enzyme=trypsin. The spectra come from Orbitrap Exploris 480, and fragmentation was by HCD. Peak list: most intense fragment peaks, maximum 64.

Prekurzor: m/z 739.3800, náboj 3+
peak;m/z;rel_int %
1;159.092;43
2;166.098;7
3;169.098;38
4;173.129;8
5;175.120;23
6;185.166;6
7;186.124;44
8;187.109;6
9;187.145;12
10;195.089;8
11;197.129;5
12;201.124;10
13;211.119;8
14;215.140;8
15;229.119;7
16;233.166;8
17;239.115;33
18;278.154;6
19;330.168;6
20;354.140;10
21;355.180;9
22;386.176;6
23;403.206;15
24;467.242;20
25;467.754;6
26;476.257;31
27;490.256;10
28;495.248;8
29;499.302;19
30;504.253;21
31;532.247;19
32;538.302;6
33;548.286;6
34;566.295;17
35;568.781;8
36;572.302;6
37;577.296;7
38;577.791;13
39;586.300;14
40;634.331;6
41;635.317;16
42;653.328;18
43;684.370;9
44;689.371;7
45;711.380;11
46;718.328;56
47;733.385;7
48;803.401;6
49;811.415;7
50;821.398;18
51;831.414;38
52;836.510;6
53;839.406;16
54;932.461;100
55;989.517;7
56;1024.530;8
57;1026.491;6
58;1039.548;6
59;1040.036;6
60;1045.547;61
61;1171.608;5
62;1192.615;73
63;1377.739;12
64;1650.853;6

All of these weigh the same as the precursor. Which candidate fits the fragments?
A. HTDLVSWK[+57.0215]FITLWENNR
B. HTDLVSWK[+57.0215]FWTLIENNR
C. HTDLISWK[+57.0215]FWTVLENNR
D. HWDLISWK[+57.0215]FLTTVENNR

A; HTDLVSWK[+57.0215]FITLWENNR.

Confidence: 0.90
Labelled peaks: y_7 (932.461); y_9 (1192.615); y_8 (1045.547); y_5 (718.328); immonium W (159.092); internal VS-H2O (169.098); y_6 (831.414); b_2 (239.115); y_1 (175.120); b_8-NH3++ (504.253); y_4 (532.247); b_7-H2O (821.398); b_6 (653.328); b_5 (566.295); b_6-H2O (635.317); b_7 (839.406); y_3 (403.206); b_9++ (586.300); b_9-NH3++ (577.791); internal IT-CO (187.145); y_10 (1377.739); internal DL-CO (201.124); b_3 (354.140); internal IT (215.140); a_2 (211.119); b_8 (1024.530); precursor-H2O+++ (733.385); internal DL (229.119); b_9-H2O++ (577.296); a_7 (811.415); y_15++ (989.517); y_10++ (689.371); y_12 (1650.853); internal TDL (330.168); a_5 (538.302); b_5-H2O (548.286); internal VS (187.109); y_3-NH3 (386.176); b_10-NH3++ (634.331); y_16++ (1040.036); internal IT-H2O (197.129)